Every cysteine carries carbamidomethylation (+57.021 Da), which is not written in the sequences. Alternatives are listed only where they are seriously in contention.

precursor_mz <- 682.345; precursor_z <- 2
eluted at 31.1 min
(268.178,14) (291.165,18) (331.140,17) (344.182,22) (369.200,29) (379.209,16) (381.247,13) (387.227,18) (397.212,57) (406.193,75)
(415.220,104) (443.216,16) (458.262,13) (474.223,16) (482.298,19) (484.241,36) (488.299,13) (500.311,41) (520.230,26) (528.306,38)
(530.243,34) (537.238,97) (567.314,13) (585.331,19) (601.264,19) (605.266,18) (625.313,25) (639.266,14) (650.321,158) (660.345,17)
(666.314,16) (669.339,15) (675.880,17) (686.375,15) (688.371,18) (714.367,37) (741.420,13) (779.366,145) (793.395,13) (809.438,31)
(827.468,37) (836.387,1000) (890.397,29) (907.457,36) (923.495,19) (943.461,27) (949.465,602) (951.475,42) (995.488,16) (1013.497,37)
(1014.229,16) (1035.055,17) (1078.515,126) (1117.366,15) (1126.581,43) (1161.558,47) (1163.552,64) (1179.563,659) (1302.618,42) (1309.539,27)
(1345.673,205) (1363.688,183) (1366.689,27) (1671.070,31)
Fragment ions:
291.165  y3+
344.182  ITE internal
387.227  a4+
397.212  b4-H2O+
406.193  y4+
415.220  b4+
500.311  a5+
528.306  b5+
537.238  y5+
567.314  b6-H2O+
585.331  b6+
650.321  y6+
686.375  a7+
714.367  b7+
779.366  y7+
809.438  b8-H2O+
836.387  y8+
949.465  y9+
1078.515  y10+
1161.558  y11-H2O+
1179.563  y11+
1363.688  prec+
Rank 1: AITELGELMDSGK
Confidence: 99%
Modifications: none
Molecular formula: C57H98N14O22S
Share of listed intensity explained: 75%
Bonds covered: 9 of 12
Precursor neutral mass: 1362.675 Da
Stretches of unproven order: A1-I2, S11-K13

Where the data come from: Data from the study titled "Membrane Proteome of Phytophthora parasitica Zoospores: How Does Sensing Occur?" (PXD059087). Source organism: Phytophthora nicotianae. Sample details: material: zoospore flagella membrane fraction; time: zoospore stage; medium: V8 liquid medium, then 2% water agar for 7 days, zoospores released in water; extract: membrane-enriched (Mem-PER), SDS-PAGE gel band in-gel tryptic digest. Proteins were digested with trypsin. Mass spectrometer: timsTOF Pro.